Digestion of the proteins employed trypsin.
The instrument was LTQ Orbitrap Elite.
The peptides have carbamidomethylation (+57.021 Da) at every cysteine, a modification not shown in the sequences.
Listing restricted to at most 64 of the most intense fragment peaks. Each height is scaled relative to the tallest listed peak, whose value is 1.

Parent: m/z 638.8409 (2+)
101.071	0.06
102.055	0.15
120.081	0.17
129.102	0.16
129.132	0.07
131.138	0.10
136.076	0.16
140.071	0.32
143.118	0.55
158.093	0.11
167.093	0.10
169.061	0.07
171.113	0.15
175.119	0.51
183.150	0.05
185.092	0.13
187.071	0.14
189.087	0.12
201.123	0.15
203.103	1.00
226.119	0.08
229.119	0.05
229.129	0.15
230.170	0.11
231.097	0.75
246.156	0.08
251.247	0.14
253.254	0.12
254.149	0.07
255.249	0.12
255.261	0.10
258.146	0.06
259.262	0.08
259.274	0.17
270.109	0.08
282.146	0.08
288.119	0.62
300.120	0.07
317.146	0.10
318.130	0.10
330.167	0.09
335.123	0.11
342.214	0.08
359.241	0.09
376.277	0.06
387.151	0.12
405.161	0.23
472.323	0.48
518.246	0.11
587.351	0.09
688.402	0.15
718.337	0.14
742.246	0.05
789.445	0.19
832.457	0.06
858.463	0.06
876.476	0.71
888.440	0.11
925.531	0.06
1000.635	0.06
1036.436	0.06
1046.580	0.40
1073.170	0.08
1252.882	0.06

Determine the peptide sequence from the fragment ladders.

Precursor neutral mass is 1275.667 Da (m/z 638.8409, charge state 2+).

In the y series, reading runs from the C-terminus and begins at water plus a proton (19.018):
y1 175.119: +156.101 = R
y2 246.156: +71.037 = A
y3 359.241: +113.085 = L/I
y4 472.323: +113.082 = L/I
y5 587.351: +115.028 = D
y6 688.402: +101.051 = T
y7 789.445: +101.043 = T
y8 876.476: +87.031 = S
y10 1046.580: +170.104 = a gap (could be A + V, or G + L/I, in either order)
Between the last y ion and the whole peptide (MH+): 230.09 = a gap (could be E + T, or M + V, in either order)

Stepping through the b ions from the N-terminus, beginning from a proton (1.007):
b2 231.097: +230.090 = a gap (could be E + T, or M + V, in either order)
b3 288.119: +57.022 = G

The complement of y 876.476 lies 113.09 from b 288.119: L/I

Together the steps give {230.090}GLSTTDLLAR, with each open stretch written as its mass. Any L could be I.

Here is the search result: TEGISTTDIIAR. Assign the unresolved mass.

230.090 = TE (calculated 230.090)
Calculated mass 1275.667 Da; observed 1275.667 Da.

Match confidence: almost certain
Matched peaks:
- E immonium, 102.055
- GI-CO internal, 143.118
- y1-NH3+, 158.093
- EG-H2O internal, 169.061
- GI internal, 171.113
- y1+, 175.119
- EG internal, 187.071
- ST internal, 189.087
- IS internal, 201.123
- a2+, 203.103
- DI internal, 229.119
- y2-NH3+, 229.129
- b2+, 231.097
- y2+, 246.156
- GIS internal, 258.146
- b3-H2O+, 270.109
- b3+, 288.119
- TTD-H2O internal, 300.120
- TTD internal, 318.130
- TDI internal, 330.167
- y3-NH3+, 342.214
- y3+, 359.241
- STTD internal, 405.161
- y4+, 472.323
- y5+, 587.351
- y6+, 688.402
- y7+, 789.445
- y8-H2O+, 858.463
- y8+, 876.476
- y10+, 1046.580